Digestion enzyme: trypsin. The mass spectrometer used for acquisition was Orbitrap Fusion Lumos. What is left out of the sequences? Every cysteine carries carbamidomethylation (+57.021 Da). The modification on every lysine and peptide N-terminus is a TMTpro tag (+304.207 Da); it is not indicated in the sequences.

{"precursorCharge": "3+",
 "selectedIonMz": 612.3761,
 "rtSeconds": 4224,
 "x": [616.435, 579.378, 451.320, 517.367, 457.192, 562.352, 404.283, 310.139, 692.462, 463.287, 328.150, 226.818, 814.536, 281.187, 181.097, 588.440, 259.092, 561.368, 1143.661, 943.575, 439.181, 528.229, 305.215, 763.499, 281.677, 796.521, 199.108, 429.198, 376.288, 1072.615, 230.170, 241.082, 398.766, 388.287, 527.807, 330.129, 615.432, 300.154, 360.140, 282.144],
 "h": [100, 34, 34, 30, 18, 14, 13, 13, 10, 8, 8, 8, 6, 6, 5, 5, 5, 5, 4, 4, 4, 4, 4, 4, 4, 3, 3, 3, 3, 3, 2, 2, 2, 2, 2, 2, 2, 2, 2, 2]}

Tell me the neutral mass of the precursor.
Result 1834.106 Da; calc: (m/z − 1.00728) × 3.

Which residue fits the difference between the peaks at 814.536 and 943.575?
Gap: 129.039 | Match: glutamine (Q) with deamidation | Residue mass: 129.043

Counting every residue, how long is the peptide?
Number of residues: 11.

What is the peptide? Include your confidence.
VLVPTQ[Deamidated]EAIQK
Chance of being right: 99%

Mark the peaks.
m/z 451.320: y1
m/z 579.378: y2
m/z 692.462: y3
m/z 763.499: y4
m/z 404.283: b1
m/z 517.367: b2
m/z 616.435: b3
m/z 814.536: b5
m/z 943.575: b6
m/z 1072.615: b7
m/z 1143.661: b8
m/z 561.368: y2-H2O
m/z 562.352: y2-NH3
m/z 281.677: y2-NH3²⁺
m/z 796.521: b5-H2O
m/z 376.288: a1
m/z 588.440: a3
m/z 181.097: internal PT-H2O
m/z 199.108: internal PT
m/z 241.082: internal Q[Deamidated]E-H2O
m/z 259.092: internal Q[Deamidated]E
m/z 310.139: internal PTQ[Deamidated]-H2O
m/z 328.150: internal PTQ[Deamidated]
m/z 330.129: internal Q[Deamidated]EA
m/z 360.140: internal TQ[Deamidated]E
m/z 457.192: internal PTQ[Deamidated]E
m/z 528.229: internal PTQ[Deamidated]EA
m/z 305.215: whole tag

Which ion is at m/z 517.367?
mz=517.367; ion=b2; description=the first 2 residues (VL), charge 1+